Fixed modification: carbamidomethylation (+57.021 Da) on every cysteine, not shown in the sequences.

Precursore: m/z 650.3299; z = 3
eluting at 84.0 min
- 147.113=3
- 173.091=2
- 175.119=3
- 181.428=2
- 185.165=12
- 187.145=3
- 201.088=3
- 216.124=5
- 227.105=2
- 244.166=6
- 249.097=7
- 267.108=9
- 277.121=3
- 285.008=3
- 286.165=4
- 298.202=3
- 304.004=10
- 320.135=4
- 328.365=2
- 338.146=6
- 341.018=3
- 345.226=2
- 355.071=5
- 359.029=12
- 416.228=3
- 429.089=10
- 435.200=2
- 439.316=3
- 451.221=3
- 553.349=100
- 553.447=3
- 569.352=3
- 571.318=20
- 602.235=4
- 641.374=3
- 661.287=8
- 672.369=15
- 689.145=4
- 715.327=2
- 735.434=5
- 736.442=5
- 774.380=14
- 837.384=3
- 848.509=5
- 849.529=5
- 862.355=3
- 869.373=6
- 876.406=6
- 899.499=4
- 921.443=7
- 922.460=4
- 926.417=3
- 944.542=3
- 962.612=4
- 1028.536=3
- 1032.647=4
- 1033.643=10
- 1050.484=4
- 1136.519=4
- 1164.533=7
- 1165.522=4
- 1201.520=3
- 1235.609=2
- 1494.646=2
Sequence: RDYPELFENLTPEAVR 99%
Mods: none | Intensity explained: 22% | Bonds covered: 10 of 15 | Measured neutral mass: 1947.968 Da | Residues the ladder does not order: R1-Y3, P4-E5, P12-E13, A14-V15
Peak labels:
175.119: y1
345.226: y3
571.318: y5
286.165: y5^2+
672.369: y6
899.499: y8
1028.536: y9
435.200: b3
661.287: b5
774.380: b6
921.443: b7
1050.484: b8
1164.533: b9

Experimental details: The biological source of the sample is Danio rerio. Sample conditions: material: photoreceptor outer segments (retina); genotype: bbs1 knockout; time: adult, 5 months; extract: sucrose gradient enriched outer segments. Enzymatic digestion was performed using trypsin. The instrument in this experiment was Q Exactive HF; ions were fragmented by HCD.